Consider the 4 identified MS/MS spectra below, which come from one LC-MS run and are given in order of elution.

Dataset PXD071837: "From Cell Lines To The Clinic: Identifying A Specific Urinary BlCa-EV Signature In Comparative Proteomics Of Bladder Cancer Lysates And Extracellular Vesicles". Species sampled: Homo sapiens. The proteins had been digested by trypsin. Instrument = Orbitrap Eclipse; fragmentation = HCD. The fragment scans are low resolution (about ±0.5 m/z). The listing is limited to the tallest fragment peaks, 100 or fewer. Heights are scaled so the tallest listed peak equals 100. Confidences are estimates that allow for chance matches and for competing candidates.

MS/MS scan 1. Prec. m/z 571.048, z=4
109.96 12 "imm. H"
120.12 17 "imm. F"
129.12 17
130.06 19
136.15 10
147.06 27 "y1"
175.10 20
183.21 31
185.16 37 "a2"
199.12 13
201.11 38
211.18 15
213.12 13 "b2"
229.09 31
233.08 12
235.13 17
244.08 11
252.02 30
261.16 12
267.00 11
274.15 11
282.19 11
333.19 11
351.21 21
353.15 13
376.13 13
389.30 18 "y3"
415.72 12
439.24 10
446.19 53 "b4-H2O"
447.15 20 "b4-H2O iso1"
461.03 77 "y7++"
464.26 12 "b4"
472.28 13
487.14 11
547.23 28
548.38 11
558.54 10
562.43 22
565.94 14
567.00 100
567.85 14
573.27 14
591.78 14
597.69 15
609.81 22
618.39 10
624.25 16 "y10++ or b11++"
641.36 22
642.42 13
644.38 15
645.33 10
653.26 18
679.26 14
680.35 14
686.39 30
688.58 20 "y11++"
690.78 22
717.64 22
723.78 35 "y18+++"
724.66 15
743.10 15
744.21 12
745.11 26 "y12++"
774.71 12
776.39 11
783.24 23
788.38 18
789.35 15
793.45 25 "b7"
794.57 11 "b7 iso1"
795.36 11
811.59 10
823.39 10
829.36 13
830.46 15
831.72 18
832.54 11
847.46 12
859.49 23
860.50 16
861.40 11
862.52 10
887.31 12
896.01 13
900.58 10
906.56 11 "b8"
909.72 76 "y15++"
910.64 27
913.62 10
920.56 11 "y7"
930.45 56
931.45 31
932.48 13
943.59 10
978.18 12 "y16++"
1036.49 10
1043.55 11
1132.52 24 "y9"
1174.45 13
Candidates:
#1 IVNHPTMLQDPDVREFLEK [99%]
Calculated mass: 2280.1573 Da
Share of listed intensity explained: 29%

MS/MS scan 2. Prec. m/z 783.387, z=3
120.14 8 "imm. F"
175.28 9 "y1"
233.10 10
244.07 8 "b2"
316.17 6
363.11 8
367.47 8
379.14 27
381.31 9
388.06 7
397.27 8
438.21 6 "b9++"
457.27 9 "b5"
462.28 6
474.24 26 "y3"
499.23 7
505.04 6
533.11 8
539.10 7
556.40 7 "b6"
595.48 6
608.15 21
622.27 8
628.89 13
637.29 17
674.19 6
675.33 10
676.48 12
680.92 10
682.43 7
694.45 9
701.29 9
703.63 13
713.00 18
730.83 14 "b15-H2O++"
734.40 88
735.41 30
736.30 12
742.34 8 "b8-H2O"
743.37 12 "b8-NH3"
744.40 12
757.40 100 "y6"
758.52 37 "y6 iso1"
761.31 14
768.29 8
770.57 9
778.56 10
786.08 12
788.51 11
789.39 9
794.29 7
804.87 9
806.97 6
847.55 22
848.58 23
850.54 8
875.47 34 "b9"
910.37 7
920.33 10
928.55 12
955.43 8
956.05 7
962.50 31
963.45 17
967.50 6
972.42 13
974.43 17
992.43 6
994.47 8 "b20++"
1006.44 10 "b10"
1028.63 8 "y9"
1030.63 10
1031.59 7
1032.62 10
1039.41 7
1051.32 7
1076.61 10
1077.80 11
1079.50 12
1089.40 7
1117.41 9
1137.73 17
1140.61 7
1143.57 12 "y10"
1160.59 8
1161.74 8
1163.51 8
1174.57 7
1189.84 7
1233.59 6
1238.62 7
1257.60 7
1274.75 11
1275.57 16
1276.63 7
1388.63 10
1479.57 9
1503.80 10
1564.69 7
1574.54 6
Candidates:
#1 SRGVGVFGDMAQDTGIPADIWR [99%]
Calculated mass: 2347.1379 Da
Share of listed intensity explained: 25%

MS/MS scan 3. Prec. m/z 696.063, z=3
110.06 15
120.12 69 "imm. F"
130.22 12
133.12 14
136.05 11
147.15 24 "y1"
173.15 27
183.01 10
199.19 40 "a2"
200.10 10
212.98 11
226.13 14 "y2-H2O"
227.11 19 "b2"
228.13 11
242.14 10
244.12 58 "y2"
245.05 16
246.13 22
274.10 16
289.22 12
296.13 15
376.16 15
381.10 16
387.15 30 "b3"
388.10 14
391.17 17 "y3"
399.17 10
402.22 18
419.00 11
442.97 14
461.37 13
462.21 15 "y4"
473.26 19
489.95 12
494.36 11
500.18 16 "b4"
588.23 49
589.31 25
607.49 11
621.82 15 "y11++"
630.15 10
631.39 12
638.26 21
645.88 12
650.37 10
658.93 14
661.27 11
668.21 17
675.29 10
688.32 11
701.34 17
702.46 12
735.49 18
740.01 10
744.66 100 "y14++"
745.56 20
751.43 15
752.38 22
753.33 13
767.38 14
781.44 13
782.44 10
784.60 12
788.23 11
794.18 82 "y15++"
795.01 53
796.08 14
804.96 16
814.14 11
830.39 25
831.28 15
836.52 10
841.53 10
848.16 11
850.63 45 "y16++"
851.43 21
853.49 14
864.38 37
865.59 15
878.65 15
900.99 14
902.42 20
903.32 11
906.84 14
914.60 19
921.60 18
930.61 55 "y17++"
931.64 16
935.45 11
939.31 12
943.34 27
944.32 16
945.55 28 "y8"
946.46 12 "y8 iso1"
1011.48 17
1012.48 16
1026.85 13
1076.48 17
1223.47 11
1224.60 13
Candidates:
#1 LIC(cam)LVTGSPSIRDVIAFPK [99%]
Calculated mass: 2085.1656 Da
Share of listed intensity explained: 33%

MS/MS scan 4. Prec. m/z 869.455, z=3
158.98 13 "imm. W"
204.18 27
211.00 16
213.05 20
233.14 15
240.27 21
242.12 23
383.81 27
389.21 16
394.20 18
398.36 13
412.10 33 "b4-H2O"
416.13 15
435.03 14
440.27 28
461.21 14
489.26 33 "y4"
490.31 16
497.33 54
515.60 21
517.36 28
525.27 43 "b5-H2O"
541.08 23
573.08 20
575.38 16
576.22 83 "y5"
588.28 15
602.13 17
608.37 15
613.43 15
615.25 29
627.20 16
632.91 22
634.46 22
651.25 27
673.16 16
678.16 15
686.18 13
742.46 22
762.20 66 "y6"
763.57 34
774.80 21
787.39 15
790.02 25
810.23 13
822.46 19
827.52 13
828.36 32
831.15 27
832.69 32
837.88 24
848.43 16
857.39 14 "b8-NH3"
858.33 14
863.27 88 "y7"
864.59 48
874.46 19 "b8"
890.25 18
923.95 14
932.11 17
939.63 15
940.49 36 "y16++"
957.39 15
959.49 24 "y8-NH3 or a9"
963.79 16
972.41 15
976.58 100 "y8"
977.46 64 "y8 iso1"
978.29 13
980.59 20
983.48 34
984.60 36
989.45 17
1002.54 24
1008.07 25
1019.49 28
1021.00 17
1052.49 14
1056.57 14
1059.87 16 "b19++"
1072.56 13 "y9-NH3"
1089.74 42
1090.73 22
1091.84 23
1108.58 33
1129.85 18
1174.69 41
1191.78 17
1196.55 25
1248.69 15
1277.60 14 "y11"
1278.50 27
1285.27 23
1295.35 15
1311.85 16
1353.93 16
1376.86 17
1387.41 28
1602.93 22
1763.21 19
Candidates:
#1 EQDGLIAFLQLTSTIITWSENAR [99%]
Calculated mass: 2605.3388 Da
Share of listed intensity explained: 27%